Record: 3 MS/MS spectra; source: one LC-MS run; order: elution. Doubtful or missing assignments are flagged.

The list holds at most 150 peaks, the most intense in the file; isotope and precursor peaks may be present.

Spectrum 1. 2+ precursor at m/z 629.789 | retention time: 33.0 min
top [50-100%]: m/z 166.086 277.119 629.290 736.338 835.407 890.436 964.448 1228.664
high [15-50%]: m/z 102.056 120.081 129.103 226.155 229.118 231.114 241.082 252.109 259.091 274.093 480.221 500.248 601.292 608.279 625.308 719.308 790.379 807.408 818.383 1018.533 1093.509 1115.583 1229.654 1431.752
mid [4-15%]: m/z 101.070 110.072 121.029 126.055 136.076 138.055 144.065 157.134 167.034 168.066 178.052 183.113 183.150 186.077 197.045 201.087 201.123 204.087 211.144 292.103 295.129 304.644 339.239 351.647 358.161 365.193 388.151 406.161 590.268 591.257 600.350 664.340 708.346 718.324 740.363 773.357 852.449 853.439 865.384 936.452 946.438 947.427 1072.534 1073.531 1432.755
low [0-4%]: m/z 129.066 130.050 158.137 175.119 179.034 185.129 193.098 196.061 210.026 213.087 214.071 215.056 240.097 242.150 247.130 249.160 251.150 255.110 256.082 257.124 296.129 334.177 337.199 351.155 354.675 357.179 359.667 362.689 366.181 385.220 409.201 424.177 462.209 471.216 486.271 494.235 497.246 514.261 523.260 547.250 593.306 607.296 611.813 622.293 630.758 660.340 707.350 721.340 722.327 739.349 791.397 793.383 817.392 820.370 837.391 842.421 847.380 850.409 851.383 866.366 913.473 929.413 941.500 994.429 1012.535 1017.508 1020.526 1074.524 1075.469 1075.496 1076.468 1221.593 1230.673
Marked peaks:
166.09 y1 +F
295.13 y2 +E
424.18 y3 +E
252.11 b3 +GGH
365.19 b4 +L
480.22 b5 +D
608.28 b6 +Q
304.64 b6++
736.34 b7 +Q
835.41 b8 +V
964.45 b9 +E
547.25 b10++ +E
277.12 y2-H2O
406.16 y3-H2O
462.21 b5-H2O
590.27 b6-H2O
591.26 b6-NH3
718.32 b7-H2O
719.31 b7-NH3
359.67 b7-H2O++
817.39 b8-H2O
818.38 b8-NH3
409.20 b8-H2O++
946.44 b9-H2O
947.43 b9-NH3
337.20 a4
708.35 a7
807.41 a8
936.45 a9
201.12 int LD-CO
229.12 int LD
241.08 int EE-H2O
251.15 int HL
257.12 int QQ
259.09 int EE
357.18 int LDQ
358.16 int VEE
494.24 int HLDQ
101.07 imm(Q)
102.06 imm(E)
110.07 imm(H)
120.08 imm(F)
Hits:
* GGHLDQQVEEF - 0.99
Modifications: none; Monoisotopic mass: 1257.5626 Da; Protein's organism: Homo sapiens

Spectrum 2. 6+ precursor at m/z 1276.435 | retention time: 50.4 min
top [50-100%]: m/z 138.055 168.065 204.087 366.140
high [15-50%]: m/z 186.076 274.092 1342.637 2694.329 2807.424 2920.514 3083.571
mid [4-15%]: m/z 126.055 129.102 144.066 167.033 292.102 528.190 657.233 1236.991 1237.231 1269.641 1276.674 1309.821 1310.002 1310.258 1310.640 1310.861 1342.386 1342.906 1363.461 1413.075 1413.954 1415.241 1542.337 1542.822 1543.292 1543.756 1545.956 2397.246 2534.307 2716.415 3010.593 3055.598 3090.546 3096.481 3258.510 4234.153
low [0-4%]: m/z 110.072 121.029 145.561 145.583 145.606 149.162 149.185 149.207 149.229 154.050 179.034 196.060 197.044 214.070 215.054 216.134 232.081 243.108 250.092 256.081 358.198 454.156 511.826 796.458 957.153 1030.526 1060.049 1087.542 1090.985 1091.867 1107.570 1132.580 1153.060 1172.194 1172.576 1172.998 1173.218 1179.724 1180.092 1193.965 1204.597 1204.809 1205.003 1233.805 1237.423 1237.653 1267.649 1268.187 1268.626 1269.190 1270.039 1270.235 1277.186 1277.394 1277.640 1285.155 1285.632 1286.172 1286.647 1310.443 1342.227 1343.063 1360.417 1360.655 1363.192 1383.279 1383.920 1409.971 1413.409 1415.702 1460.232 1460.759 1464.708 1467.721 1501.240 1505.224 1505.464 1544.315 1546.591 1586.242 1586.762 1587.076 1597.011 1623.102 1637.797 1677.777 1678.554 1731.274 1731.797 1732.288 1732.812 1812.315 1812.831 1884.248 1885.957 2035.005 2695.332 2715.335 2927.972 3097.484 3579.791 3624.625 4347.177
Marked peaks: no assignments
Hits: unknown

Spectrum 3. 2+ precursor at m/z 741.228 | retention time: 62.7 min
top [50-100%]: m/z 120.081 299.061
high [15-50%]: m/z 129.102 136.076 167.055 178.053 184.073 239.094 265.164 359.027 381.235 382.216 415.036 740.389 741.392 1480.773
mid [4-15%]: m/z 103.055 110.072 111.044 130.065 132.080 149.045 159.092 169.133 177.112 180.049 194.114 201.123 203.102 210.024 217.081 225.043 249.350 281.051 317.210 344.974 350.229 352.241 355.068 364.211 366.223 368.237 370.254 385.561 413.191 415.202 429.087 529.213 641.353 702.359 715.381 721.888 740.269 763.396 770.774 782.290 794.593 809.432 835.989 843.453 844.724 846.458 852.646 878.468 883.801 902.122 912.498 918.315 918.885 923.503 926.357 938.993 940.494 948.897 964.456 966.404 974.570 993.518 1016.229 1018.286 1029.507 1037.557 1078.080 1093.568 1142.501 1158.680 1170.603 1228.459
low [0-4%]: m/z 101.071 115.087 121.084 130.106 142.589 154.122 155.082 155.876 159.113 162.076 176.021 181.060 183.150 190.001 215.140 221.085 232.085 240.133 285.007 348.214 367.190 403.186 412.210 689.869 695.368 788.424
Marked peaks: no assignments
Hits: none found

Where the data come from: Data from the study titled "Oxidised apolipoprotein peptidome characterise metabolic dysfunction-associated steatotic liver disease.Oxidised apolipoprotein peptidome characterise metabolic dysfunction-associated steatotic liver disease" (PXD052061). This one is from Homo sapiens. Serum extracted with two acetonitrile-based methods (low molecular weight proteomics with trypsin digestion; endogenous peptidomics); untargeted LC-MS/MS on Q Exactive, label free, analysed with PEAKS. Sample conditions: material: serum. Prep note: protease digestion skipped. Measurements were performed with Q Exactive as the instrument.